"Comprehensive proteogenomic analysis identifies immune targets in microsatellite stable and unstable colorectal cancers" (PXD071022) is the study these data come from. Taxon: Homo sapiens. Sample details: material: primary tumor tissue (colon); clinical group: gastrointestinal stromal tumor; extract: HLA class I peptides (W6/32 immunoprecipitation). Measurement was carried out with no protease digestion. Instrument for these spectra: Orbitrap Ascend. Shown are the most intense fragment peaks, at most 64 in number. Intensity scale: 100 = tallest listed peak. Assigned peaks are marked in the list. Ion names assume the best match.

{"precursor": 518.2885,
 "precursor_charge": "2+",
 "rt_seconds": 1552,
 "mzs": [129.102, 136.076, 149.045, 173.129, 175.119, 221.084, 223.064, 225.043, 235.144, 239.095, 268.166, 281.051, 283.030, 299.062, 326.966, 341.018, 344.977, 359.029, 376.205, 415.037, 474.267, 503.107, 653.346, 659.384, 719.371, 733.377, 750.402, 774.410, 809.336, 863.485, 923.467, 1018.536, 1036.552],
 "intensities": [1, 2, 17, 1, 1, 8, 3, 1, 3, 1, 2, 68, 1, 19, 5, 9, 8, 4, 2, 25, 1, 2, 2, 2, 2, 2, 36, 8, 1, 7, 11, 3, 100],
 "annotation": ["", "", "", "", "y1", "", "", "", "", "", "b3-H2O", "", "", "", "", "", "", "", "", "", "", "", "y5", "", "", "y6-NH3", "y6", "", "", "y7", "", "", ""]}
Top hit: ATLPNQVHR 90%
Modifications: none | Theoretical neutral mass: 1034.5621 Da | Precursor error: +0.3 ppm | Intensity explained: 14% | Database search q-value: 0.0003 | Precursor neutral mass: 1034.562 Da